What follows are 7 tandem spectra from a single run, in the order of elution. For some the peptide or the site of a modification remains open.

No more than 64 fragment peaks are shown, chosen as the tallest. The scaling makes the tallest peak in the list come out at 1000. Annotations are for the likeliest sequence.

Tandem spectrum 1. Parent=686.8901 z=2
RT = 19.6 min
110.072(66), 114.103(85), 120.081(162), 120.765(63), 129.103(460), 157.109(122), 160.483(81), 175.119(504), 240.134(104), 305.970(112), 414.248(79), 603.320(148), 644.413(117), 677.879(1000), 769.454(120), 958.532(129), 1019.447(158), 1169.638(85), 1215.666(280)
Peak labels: y1 at 175.119, y5 at 603.320, y8 at 958.532, y10 at 1215.666, b3 at 414.248, b6 at 769.454, y1-H2O at 157.109, parent-NH3++ at 677.879
Suggested sequence: RKEILENTNVR isolated at M+1 (probable)

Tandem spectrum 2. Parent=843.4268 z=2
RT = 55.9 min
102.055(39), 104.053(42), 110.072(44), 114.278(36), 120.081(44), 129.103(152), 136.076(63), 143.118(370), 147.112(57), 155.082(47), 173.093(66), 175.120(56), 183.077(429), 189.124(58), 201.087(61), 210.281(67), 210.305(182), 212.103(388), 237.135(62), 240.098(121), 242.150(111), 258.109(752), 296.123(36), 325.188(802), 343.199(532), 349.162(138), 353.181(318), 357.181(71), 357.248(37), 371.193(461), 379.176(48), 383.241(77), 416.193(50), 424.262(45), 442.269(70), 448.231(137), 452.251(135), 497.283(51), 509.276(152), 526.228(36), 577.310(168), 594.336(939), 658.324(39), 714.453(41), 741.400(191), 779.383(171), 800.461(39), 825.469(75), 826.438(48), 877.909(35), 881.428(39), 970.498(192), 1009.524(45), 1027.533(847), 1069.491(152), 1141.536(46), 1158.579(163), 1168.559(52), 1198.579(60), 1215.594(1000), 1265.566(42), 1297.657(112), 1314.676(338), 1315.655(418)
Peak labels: y1 at 147.112, y3 at 383.241, y4 at 497.283, y5 at 594.336, y6 at 741.400, y10 at 1027.533, y11 at 1158.579, y12 at 1215.594, b2 at 201.087, b3 at 258.109, b4 at 371.193, b7 at 658.324, y1-H2O at 129.103, y5-NH3 at 577.310, y10-H2O at 1009.524, y12-NH3 at 1198.579, b2-H2O at 183.077, b3-H2O at 240.098, b4-H2O at 353.181, b5-H2O at 452.251, b6-H2O at 509.276, a1 at 102.055, a2 at 173.093, a4 at 343.199, int PN at 212.103, int HV at 237.135, int AGI at 242.150, int PNH at 349.162, int PNHV at 448.231, immonium M at 104.053, immonium H at 110.072, immonium F at 120.081
Suggested sequence: EAGIVGMGGATFPNHVK isolated at M+1 (confident)

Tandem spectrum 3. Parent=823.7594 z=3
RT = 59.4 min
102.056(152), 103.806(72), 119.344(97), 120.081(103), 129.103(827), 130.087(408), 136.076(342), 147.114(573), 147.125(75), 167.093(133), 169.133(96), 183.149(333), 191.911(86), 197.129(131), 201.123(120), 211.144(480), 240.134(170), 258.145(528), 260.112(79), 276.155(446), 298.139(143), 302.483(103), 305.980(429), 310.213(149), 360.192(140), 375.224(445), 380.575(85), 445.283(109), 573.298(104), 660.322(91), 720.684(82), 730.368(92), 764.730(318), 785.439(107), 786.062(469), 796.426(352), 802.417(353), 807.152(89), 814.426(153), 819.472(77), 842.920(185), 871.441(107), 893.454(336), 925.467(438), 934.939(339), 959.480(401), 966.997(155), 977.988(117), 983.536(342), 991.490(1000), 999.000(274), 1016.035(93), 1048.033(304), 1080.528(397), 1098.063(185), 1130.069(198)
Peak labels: y1 at 147.114, y2 at 276.155, y3 at 375.224, y7 at 785.439, y9 at 983.536, y17++ at 925.467, y18++ at 999.000, y19++ at 1080.528, y20++ at 1130.069, y21+++ at 786.062, b2 at 211.144, b3 at 310.213, b6 at 814.426, b7 at 871.441, b15++ at 842.920, b18++ at 991.490, b19++ at 1048.033, y1-H2O at 129.103, y1-NH3 at 130.087, y2-H2O at 258.145, y18-CH4SO++ at 966.997, y20-CH4SO++ at 1098.063, b6-H2O at 796.426, a2 at 183.149, int PV-CO at 169.133, int PV at 197.129, int PAE at 298.139, int PVY at 360.192, immonium E at 102.056, immonium F at 120.081, immonium Y at 136.076
Suggested sequence: LPVYFH(+57.02)GRPGGM(+15.99)TPTPAEIVEK (likely)

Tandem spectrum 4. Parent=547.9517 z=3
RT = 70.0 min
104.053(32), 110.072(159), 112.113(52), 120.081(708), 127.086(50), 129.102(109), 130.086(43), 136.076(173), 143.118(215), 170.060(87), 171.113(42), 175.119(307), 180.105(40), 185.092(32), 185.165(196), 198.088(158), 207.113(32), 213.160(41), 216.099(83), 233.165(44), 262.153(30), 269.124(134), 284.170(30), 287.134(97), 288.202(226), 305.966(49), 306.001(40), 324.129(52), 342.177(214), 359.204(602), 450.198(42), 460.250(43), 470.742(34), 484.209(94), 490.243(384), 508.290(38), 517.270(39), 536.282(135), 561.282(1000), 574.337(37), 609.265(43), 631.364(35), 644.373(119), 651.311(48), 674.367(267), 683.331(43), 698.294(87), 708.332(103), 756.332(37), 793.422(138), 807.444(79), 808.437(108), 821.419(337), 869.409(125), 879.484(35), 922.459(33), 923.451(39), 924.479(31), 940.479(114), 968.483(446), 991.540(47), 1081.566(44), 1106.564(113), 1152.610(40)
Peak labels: y1 at 175.119, y2 at 262.153, y3 at 359.204, y3++ at 180.105, y4 at 490.243, y5 at 561.282, y6 at 674.367, y9 at 991.540, y10 at 1106.564, b2 at 213.160, b5 at 536.282, b6 at 651.311, b7 at 708.332, b8 at 821.419, b9 at 968.483, b10 at 1081.566, b11 at 1152.610, y3-NH3 at 342.177, a2 at 185.165, a5 at 508.290, a8 at 793.422, int GL-CO at 143.118, int GL at 171.113, int PS at 185.092, int EGH at 324.129, immonium M at 104.053, immonium H at 110.072, immonium F at 120.081
Suggested sequence: VIEGHN(+0.98)GLFIAMPSR (confident)

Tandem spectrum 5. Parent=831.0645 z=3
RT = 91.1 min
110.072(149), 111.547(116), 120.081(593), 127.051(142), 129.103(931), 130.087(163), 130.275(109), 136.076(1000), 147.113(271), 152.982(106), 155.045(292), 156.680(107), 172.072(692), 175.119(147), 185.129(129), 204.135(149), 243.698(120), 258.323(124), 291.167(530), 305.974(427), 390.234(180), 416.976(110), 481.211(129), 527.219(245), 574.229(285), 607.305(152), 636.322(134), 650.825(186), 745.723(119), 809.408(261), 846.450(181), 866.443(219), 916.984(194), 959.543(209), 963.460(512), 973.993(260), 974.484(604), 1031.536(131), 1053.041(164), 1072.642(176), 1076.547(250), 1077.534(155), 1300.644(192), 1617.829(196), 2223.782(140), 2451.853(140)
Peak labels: y1 at 147.113, y2 at 204.135, y3 at 291.167, y4 at 390.234, y9 at 963.460, y10 at 1076.547, y11++ at 607.305, y12 at 1300.644, y12++ at 650.825, y15 at 1617.829, y15++ at 809.408, y18++ at 973.993, b2 at 172.072, y1-H2O at 129.103, y1-NH3 at 130.087, b2-NH3 at 155.045, immonium H at 110.072, immonium F at 120.081
Suggested sequence: GNTDGVDTIGFISHLDTIEDVSGK isolated at M+1 (likely) or GN(+0.98)TDGVDTIGFISHLDTIEDVSGK (unlikely)

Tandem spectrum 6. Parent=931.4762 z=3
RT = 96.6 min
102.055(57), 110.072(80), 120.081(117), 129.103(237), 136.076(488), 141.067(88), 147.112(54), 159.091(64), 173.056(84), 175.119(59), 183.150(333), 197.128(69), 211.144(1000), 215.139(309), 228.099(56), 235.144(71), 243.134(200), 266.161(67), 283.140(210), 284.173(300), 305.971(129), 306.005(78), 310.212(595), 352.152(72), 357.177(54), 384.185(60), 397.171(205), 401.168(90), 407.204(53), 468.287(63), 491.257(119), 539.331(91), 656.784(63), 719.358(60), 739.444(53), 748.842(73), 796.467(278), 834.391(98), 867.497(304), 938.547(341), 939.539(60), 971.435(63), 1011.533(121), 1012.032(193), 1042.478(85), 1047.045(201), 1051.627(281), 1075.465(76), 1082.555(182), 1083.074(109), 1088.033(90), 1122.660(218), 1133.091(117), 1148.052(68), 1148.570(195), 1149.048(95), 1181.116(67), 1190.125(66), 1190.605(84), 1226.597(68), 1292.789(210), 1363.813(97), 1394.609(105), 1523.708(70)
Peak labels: y1 at 147.112, y2 at 284.173, y4 at 468.287, y5 at 539.331, y7 at 739.444, y8 at 796.467, y9 at 867.497, y10 at 938.547, y11 at 1051.627, y12 at 1122.660, y14 at 1292.789, y15 at 1363.813, y21++ at 1011.533, y22++ at 1047.045, y23++ at 1082.555, y24++ at 1133.091, y25++ at 1190.125, y1-H2O at 129.103, y2-H2O at 266.161, y25-H2O++ at 1181.116, b2-H2O at 141.067, b3-H2O at 228.099, int PAN at 283.140, int TSPA at 357.177, int PANT at 384.185, immonium H at 110.072, immonium F at 120.081, immonium Y at 136.076, y21++ isotope at 1012.032
Suggested sequence: GTSPANTAAGFGD(-18.01)HYAGLALAAGSLAALHK (likely)

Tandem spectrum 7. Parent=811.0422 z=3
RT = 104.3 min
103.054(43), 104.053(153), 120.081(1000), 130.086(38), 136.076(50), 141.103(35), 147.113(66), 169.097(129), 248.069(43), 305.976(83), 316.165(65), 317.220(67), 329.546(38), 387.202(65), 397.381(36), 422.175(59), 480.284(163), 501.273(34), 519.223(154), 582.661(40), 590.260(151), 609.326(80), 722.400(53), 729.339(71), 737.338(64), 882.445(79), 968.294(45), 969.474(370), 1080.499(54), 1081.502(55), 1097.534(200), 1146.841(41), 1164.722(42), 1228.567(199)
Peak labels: y1 at 147.113, y3 at 317.220, y4 at 480.284, y5 at 609.326, y7 at 882.445, y8 at 969.474, y9 at 1097.534, y1-NH3 at 130.086, y9-NH3 at 1080.499, b3-NH3 at 422.175, b4-NH3 at 519.223, b5-NH3 at 590.260, b6-NH3 at 737.338, int PA-CO at 141.103, int PA at 169.097, int C(+57.02)S at 248.069, int FPA at 316.165, int PAFA at 387.202, immonium M at 104.053, immonium F at 120.081, immonium Y at 136.076, y9-NH3 isotope at 1081.502
Suggested sequence: QYFPAFAC(+57.02)SIM(+15.99)QSC(+57.02)LEYGLK isolated at M+2 (probable)

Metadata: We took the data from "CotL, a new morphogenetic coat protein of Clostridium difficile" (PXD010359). Sample: Clostridioides difficile 630. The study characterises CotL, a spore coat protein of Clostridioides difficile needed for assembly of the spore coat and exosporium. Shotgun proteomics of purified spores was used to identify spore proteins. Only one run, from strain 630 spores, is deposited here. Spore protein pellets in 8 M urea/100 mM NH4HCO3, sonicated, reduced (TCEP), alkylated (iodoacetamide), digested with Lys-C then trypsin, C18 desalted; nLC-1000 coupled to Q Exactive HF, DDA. Sample details: strain: 630; material: spores; extract: total spore proteins, urea 8 M. Digestion was done with trypsin. How were the spectra acquired? On Q Exactive HF, using HCD.